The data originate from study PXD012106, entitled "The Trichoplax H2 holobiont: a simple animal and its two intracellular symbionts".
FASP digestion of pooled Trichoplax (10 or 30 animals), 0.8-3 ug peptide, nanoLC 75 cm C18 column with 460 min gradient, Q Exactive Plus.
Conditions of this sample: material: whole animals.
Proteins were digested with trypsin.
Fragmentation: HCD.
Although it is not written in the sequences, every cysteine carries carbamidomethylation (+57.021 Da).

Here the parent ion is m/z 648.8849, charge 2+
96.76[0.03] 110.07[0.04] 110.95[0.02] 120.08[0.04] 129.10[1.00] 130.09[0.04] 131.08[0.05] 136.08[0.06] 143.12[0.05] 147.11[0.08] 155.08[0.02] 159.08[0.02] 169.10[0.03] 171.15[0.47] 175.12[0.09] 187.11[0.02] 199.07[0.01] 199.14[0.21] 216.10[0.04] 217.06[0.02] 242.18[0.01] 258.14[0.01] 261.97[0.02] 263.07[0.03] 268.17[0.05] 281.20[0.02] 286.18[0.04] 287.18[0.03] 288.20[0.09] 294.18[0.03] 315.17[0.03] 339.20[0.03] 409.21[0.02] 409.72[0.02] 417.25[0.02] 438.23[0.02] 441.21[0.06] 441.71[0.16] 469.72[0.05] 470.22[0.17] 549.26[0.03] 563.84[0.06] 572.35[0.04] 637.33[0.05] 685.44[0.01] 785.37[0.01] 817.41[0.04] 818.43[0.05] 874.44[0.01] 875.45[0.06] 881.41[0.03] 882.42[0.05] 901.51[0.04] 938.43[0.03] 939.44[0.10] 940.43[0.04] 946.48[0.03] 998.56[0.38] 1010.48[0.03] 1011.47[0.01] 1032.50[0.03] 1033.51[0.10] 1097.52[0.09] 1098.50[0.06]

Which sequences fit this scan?
GLKPSEIGVQLR (0.99)

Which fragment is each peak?
143.12: a2
175.12: y1
281.20: b3-18
288.20: y2
563.84: y10^2+
572.35: y5
685.44: y6
901.51: y8
998.56: y9
Probable second peptide in the scan: VVSAGPM(+15.99)GYELR, 2+, precursor 647.83. Ions: b2 199.14, b3 286.18, y3 417.25, y5 637.33, y8 938.43